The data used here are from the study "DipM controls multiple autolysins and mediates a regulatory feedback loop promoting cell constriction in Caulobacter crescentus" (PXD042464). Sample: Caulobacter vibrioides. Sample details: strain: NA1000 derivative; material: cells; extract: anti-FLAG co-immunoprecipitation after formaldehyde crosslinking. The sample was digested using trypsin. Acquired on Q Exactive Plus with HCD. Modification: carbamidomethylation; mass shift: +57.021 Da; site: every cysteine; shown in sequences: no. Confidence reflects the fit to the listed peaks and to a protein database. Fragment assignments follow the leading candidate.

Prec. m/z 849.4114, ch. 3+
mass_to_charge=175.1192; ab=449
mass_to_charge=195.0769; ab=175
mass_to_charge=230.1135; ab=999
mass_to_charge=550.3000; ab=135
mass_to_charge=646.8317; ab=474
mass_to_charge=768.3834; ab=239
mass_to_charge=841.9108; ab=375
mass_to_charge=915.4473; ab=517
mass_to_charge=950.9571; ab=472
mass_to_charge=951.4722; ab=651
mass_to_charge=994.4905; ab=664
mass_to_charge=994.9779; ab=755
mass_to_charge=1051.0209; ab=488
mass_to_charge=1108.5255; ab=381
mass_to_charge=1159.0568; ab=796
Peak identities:
y1+ +R 175.1192
y4+ +IFD 550.3000
y9+ 1108.5255
y11++ +LA 646.8317
y14++ +GAD 768.3834
y15++ +F 841.9108
y16++ +F 915.4473
y17++ +A 950.9571
y18++ +S 994.4905
y19++ +L 1051.0209
y21++ +TD 1159.0568
b2+ +TQ 230.1135
Suggested sequence: TQTDLSAFFGADLATADRDIFDR (prob. 99%)
Modifications: none | Error: +1.5 ppm | Share of listed intensity explained: 79% | Backbone bonds with an ion: 11 of 22 | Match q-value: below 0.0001 | Protein match: Serine hydroxymethyltransferase (glyA, Q9A8J6) | Species: Caulobacter vibrioides | Measured neutral mass: 2545.212 Da